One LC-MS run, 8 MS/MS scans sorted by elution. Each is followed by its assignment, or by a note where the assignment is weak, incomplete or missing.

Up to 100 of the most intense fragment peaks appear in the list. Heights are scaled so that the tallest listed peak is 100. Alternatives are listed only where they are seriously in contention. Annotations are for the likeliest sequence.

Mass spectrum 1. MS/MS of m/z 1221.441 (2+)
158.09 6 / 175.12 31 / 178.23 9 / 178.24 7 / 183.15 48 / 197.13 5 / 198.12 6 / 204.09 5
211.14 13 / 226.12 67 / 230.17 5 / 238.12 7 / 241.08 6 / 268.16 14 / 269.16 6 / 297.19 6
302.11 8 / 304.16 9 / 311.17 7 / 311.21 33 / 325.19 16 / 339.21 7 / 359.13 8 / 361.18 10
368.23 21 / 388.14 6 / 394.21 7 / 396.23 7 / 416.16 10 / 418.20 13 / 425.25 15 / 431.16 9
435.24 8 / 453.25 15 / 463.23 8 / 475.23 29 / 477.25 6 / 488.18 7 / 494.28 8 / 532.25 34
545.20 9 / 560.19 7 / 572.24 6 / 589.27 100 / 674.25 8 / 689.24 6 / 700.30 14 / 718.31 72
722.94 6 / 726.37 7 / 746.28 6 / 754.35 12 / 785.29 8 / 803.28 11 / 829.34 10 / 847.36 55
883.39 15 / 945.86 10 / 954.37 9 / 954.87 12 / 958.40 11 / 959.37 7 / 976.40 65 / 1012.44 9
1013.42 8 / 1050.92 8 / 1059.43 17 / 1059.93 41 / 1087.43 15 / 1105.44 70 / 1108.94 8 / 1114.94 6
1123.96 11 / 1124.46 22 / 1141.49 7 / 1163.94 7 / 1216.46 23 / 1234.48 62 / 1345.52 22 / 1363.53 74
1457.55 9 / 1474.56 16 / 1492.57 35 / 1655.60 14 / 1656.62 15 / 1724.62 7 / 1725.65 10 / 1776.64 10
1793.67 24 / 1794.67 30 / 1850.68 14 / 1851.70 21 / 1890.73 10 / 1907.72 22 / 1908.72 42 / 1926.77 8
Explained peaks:
m/z 175.12: y1
m/z 304.16: y2
m/z 361.18: y3
m/z 418.20: y4
m/z 475.23: y5
m/z 532.25: y6
m/z 589.27: y7
m/z 718.31: y8
m/z 847.36: y9
m/z 976.40: y10
m/z 1105.44: y11
m/z 1234.48: y12
m/z 1363.53: y13
m/z 1492.57: y14
m/z 226.12: b3
m/z 339.21: b4
m/z 396.23: b5
m/z 453.25: b6
m/z 158.09: y1-NH3
m/z 572.24: y7-NH3
m/z 700.30: y8-H2O
m/z 829.34: y9-H2O
m/z 959.37: y10-NH3
m/z 1087.43: y11-H2O
m/z 1216.46: y12-H2O
m/z 1345.52: y13-H2O
m/z 1474.56: y14-H2O
m/z 435.24: b6-H2O
m/z 198.12: a3
m/z 311.21: a4
m/z 368.23: a5
m/z 425.25: a6
m/z 183.15: internal-PL-CO
m/z 211.14: internal-PL
m/z 268.16: internal-GPL
m/z 325.19: internal-GPLG
m/z 388.14: internal-EEE
Top hit: AGPLGGS[Phospho]S[Phospho]YEEEEEEEGGGGGER, 0.55 / AGPLGGSS[Phospho]Y[Phospho]EEEEEEEGGGGGER, 0.25 / AGPLGGS[Phospho]SY[Phospho]EEEEEEEGGGGGER, 0.20
From protein: Nectin-1 (Nectin1, Q9JKF6)
Organism: Mus musculus

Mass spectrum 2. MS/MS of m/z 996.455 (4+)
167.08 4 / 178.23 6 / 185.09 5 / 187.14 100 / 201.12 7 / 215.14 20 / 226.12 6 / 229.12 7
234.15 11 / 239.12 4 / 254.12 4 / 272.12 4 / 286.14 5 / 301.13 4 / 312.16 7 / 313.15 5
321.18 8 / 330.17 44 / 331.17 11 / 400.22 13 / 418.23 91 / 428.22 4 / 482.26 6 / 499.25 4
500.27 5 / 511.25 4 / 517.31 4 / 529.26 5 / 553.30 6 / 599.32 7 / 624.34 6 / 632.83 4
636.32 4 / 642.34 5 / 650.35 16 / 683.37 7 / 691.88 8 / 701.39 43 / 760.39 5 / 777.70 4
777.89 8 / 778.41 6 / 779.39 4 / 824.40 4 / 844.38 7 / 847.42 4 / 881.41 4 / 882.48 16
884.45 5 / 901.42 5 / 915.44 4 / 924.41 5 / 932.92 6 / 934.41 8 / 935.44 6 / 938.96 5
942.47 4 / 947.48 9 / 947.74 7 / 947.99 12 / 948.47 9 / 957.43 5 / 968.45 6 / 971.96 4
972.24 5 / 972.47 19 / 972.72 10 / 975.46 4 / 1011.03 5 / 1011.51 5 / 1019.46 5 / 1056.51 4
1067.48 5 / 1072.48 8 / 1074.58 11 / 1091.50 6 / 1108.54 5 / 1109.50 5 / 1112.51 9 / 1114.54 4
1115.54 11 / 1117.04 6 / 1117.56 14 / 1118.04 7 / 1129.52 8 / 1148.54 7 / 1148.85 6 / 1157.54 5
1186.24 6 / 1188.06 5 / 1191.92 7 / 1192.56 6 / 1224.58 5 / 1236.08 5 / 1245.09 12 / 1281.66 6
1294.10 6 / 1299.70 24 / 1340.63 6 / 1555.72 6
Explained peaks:
m/z 234.15: y2
m/z 321.18: y3
m/z 418.23: y4
m/z 517.31: y5
m/z 701.39: y7
m/z 1074.58: y11
m/z 1299.70: y13
m/z 650.35: y13++
m/z 938.96: y18++
m/z 777.70: y22+++
m/z 215.14: b2
m/z 330.17: b3
m/z 500.27: b5
m/z 642.34: b7
m/z 1114.54: b11
m/z 932.92: b18++
m/z 400.22: y4-H2O
m/z 683.37: y7-H2O
m/z 1281.66: y13-H2O
m/z 691.88: y14-H3PO4++
m/z 760.39: y15-H3PO4++
m/z 1011.03: y20-H3PO4++
m/z 1117.04: y22-H3PO4++
m/z 1157.54: y22-NH3++
m/z 1236.08: y24-H3PO4++
m/z 312.16: b3-H2O
m/z 482.26: b5-H2O
m/z 553.30: b6-H2O
m/z 624.34: b7-H2O
m/z 777.89: b16-H3PO4++
m/z 924.41: b18-NH3++
m/z 187.14: a2
m/z 971.96: precursor-H3PO4++++
m/z 167.08: internal-PS-H2O
m/z 185.09: internal-PS
m/z 226.12: internal-PQ
m/z 239.12: internal-TH
m/z 254.12: internal-PSS-H2O
m/z 272.12: internal-PSS
m/z 286.14: internal-DLG
m/z 301.13: internal-HY
m/z 313.15: internal-PQS
m/z 599.32: internal-PQSSAK
Top hit: TIDLGAAAHYTGDKAS[Phospho]PDQNASTHT[Phospho]PQSSAKPSVPSSK, 0.65 / TIDLGAAAHYTGDKAS[Phospho]PDQNAS[Phospho]THTPQSSAKPSVPSSK, 0.10 / TIDLGAAAHYT[Phospho]GDKASPDQNASTHT[Phospho]PQSSAKPSVPSSK, 0.10 / other, 0.15

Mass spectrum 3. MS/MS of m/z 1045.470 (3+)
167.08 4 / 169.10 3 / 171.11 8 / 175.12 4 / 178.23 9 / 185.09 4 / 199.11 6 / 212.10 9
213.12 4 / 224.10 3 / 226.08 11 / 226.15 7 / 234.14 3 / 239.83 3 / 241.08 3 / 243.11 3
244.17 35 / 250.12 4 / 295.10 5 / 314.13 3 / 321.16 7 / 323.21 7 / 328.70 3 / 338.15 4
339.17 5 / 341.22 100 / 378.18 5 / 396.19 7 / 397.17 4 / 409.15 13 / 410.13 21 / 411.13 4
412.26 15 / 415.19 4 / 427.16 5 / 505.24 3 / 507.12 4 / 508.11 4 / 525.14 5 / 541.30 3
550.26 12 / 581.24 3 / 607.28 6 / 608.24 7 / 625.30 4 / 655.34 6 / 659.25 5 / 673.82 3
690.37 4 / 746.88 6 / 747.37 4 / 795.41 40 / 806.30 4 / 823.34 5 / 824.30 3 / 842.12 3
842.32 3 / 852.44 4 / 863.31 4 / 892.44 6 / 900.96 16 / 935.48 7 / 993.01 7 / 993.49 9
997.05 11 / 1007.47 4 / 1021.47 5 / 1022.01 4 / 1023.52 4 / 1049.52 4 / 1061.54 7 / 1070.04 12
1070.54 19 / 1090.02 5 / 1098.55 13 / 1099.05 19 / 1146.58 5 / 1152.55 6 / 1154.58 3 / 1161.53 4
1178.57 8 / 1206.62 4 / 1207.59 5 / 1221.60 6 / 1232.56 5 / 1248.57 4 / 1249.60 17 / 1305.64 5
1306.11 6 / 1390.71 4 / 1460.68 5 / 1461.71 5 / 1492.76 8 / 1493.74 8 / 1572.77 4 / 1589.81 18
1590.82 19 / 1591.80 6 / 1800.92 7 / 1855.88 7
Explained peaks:
m/z 244.17: y2
m/z 341.22: y3
m/z 171.11: y3++
m/z 412.26: y4
m/z 541.30: y5
m/z 655.34: y6
m/z 1023.52: y9
m/z 1492.76: y13
m/z 746.88: y13++
m/z 1589.81: y14
m/z 795.41: y14++
m/z 852.44: y15++
m/z 1800.92: y16
m/z 900.96: y16++
m/z 993.01: y18++
m/z 1070.04: y20++
m/z 1098.55: y21++
m/z 1305.64: y25++
m/z 243.11: b2
m/z 525.14: b4
m/z 226.15: y2-H2O
m/z 323.21: y3-H2O
m/z 1572.77: y14-NH3
m/z 892.44: y16-NH3++
m/z 935.48: y17-H2O++
m/z 1061.54: y20-NH3++
m/z 1090.02: y21-NH3++
m/z 226.08: b2-NH3
m/z 427.16: b4-H3PO4
m/z 508.11: b4-NH3
m/z 1248.57: b24-H3PO4++
m/z 167.08: internal-PS-H2O
m/z 169.10: internal-AP
m/z 185.09: internal-PS
m/z 199.11: internal-PT
m/z 212.10: internal-PN
m/z 314.13: internal-DPT
m/z 339.17: internal-PGPS
m/z 396.19: internal-PSPN
m/z 415.19: internal-PTSE
m/z 550.26: internal-PGPSPN
m/z 1070.54: y20++ iso1
m/z 1099.05: y21++ iso1
m/z 1590.82: y14 iso1
Top hit: QNS[Phospho]DPTSEGPGPSPNPPSWVRPDNEAPPK, 0.99
Modifications: phosphorylation on S3
Calculated mass: 3133.3778 Da
Backbone bonds with an ion: 15 of 28
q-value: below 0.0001
From protein: Misshapen-like kinase 1 (Mink1, Q9JM52)
Organism: Mus musculus

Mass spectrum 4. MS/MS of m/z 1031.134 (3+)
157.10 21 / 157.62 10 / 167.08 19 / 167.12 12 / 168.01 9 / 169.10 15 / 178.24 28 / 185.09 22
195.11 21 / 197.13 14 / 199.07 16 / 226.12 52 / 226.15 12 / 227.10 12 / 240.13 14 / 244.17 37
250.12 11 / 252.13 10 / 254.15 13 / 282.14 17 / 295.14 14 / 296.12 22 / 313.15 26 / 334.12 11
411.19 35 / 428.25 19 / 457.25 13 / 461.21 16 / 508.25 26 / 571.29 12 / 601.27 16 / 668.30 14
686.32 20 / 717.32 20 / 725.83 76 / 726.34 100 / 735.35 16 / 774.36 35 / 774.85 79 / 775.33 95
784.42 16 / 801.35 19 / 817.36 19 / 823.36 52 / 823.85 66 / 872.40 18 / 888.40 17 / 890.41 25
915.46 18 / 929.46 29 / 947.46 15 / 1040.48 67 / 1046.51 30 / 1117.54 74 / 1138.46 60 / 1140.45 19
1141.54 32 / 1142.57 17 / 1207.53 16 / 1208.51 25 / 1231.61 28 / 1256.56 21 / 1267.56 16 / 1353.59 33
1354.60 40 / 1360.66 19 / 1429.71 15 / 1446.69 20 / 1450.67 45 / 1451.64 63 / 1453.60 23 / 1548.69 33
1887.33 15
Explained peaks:
m/z 244.17: y2
m/z 1138.46: y10
m/z 823.36: y15++
m/z 784.42: b7
m/z 915.46: b8
m/z 1046.51: b9
m/z 1117.54: b10
m/z 1446.69: b13
m/z 226.15: y2-H2O
m/z 157.10: y3-H3PO4++
m/z 601.27: y5-H3PO4
m/z 801.35: y7-H3PO4
m/z 872.40: y8-H3PO4
m/z 1040.48: y10-H3PO4
m/z 1256.56: y12-H3PO4
m/z 1450.67: y14-H3PO4
m/z 725.83: y14-H3PO4++
m/z 774.36: y15-H3PO4++
m/z 240.13: internal-PAA
m/z 282.14: internal-SPP
m/z 295.14: internal-PQS-H2O
m/z 313.15: internal-PQS
m/z 334.12: internal-MMA
m/z 411.19: internal-ESPP
m/z 461.21: internal-SLEM
m/z 686.32: internal-PQSLEM
m/z 726.34: y14-H3PO4++ iso1
m/z 823.85: y15++ iso1
Top hit: KTPQSLEMMAIESPPPSEPAAAEC[Carbamidomethyl]QS[Phospho]PK, 0.99
Modifications: carbamidomethylation on C24 and phosphorylation on S26
Calculated mass: 3090.3749 Da
Backbone bonds with an ion: 7 of 27
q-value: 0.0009
From protein: Caskin-1 (Caskin1, Q6P9K8)
Organism: Mus musculus

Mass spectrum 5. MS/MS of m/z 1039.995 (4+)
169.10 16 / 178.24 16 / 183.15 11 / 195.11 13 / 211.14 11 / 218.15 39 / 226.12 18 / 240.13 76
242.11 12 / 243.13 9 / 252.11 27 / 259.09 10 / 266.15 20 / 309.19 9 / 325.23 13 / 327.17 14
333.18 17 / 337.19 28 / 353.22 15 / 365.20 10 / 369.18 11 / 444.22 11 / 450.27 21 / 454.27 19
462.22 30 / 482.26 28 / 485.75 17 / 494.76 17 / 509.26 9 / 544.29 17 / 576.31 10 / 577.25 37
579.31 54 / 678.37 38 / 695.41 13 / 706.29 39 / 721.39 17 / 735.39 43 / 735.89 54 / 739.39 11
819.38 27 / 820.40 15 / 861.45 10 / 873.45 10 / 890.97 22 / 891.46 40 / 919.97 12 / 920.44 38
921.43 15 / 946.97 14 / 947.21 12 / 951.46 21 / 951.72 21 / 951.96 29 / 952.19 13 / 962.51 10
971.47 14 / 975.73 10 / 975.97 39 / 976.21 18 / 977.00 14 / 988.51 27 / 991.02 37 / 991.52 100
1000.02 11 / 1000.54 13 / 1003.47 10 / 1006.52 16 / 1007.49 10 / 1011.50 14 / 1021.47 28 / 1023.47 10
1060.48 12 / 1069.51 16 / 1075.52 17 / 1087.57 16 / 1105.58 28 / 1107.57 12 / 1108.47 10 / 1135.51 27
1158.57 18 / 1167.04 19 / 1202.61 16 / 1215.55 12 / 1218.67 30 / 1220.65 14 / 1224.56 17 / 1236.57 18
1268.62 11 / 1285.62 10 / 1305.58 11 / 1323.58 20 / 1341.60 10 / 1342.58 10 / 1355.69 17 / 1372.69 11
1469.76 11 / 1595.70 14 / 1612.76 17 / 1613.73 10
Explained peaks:
m/z 218.15: y2
m/z 333.18: y3
m/z 462.22: y4
m/z 577.25: y5
m/z 706.29: y6
m/z 819.38: y7
m/z 1021.47: y9
m/z 1135.51: y10
m/z 1323.58: y12
m/z 1305.58: y12-H2O
m/z 1167.04: y22-H2O++
m/z 1612.76: y30-NH3++
m/z 240.13: b3-H3PO4
m/z 337.19: b4-H3PO4
m/z 576.31: b7-H3PO4
m/z 1224.56: b12-H2O
m/z 266.15: internal-PPA
m/z 327.17: internal-PQT
m/z 353.22: internal-PAAL
m/z 365.20: internal-IHN
m/z 369.18: internal-PVDG
m/z 450.27: internal-PPAAL
m/z 482.26: internal-PAALE
m/z 579.31: internal-PPAALE
Top hit: GS[Phospho]LPPAALEPQTTVIHNPVDGIKESSDSTNTTIEDEDAK, 0.75 / GSLPPAALEPQTTVIHNPVDGIKES[Phospho]SDSTNTTIEDEDAK, 0.05 / other, 0.20

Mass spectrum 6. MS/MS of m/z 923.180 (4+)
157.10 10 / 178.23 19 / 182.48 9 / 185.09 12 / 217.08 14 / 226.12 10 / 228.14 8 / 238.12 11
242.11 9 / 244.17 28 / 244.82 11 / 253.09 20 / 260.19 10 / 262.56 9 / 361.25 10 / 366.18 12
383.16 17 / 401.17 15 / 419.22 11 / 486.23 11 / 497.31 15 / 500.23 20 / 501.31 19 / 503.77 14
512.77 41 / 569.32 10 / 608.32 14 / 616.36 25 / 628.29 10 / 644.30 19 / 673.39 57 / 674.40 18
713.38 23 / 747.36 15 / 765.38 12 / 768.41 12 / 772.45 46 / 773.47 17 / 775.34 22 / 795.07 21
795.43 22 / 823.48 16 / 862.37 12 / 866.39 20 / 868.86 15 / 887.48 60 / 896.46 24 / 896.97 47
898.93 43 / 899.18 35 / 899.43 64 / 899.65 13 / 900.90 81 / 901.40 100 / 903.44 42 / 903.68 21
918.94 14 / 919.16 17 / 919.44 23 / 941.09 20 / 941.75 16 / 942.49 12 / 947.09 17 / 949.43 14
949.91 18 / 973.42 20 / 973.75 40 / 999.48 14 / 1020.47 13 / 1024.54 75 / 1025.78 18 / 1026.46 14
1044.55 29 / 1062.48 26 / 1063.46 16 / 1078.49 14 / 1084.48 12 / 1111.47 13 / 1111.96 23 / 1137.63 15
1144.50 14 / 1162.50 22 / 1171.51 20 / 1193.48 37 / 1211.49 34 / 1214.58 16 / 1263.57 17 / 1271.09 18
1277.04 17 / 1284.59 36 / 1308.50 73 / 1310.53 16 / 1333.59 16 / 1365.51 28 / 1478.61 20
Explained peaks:
m/z 260.19: y2
m/z 361.25: y3
m/z 616.36: y6
m/z 673.39: y7
m/z 772.45: y8
m/z 887.48: y9
m/z 1024.54: y10
m/z 512.77: y10++
m/z 1137.63: y11
m/z 569.32: y11++
m/z 896.46: y17++
m/z 486.23: b4
m/z 644.30: b6
m/z 775.34: b7
m/z 862.37: b8
m/z 1193.48: b11
m/z 1308.50: b12
m/z 1365.51: b13
m/z 1478.61: b14
m/z 866.39: b16++
m/z 1111.47: b20++
m/z 1277.04: b23++
m/z 1333.59: b24++
m/z 973.42: b26+++
m/z 501.31: y5-H2O
m/z 503.77: y10-H2O++
m/z 900.90: b17-H3PO4++
m/z 949.43: b18-H3PO4++
m/z 1062.48: b20-H3PO4++
m/z 1171.51: b22-H3PO4++
m/z 1211.49: b22-H2O++
m/z 1284.59: b24-H3PO4++
m/z 157.10: internal-VG
m/z 217.08: internal-SE
m/z 253.09: internal-HD
m/z 366.18: internal-LHD
m/z 896.97: y17++ iso1
m/z 901.40: b17-H3PO4++ iso1
m/z 973.75: b26+++ iso1
Top hit: RAEETGMSSEDDGLPRS[Phospho]PPEMSLLHDVGPGTTIK, 0.99
Modifications: phosphorylation on S17
Calculated mass: 3688.6750 Da
Backbone bonds with an ion: 19 of 33
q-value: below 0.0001
From protein: Capping protein inhibiting regulator of actin like (Cracdl, E9Q3M9)
Organism: Mus musculus

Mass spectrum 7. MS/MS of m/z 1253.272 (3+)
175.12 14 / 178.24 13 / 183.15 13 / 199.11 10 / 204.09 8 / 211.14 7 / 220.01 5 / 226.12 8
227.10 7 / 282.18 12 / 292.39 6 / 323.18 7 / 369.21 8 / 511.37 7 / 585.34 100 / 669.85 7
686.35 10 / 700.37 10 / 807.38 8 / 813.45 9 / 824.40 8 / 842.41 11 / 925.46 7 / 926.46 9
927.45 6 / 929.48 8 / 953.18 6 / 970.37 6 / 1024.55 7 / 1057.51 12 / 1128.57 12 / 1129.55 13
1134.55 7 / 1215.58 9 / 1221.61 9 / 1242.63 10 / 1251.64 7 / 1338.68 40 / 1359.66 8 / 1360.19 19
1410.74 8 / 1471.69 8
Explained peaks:
m/z 175.12: y1
m/z 585.34: y5
m/z 700.37: y6
m/z 813.45: y7
m/z 1057.51: y9
m/z 1128.57: y10
m/z 1338.68: y12
m/z 669.85: y12++
m/z 925.46: b10
m/z 1359.66: y26-H2O++
m/z 183.15: internal-PL-CO
m/z 199.11: internal-PT
m/z 211.14: internal-PL
m/z 226.12: internal-PAG
m/z 227.10: internal-EP
m/z 282.18: internal-PLA
m/z 369.21: internal-PLAS
Top hit: AEPTPLASSAPPAGSLYSS[Phospho]PVNSSAPLAEDIDPELAR, 0.20 / AEPTPLASSAPPAGSLYSSPVNS[Phospho]SAPLAEDIDPELAR, 0.10 / AEPTPLASSAPPAGSLY[Phospho]SSPVNSSAPLAEDIDPELAR, 0.10 / AEPTPLASSAPPAGSLYSSPVNSS[Phospho]APLAEDIDPELAR, 0.05 / other, 0.55

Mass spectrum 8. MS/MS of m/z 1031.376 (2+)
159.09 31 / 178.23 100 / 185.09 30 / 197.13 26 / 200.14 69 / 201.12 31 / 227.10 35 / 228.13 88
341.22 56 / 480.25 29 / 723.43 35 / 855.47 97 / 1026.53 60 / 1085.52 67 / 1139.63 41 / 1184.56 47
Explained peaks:
m/z 341.22: y3
Top hit: Y[Phospho]GLQDS[Phospho]DEEEEEHPPK, 0.60 / other, 0.40

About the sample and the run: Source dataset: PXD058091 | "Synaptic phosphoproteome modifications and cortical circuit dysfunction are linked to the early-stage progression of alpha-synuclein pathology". Species of origin: Mus musculus. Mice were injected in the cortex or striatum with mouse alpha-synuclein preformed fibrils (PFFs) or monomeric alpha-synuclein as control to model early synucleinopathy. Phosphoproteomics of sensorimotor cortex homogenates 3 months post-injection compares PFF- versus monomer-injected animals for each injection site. Digestion: trypsin. The spectra come from Orbitrap Fusion Lumos, and fragmentation was by HCD.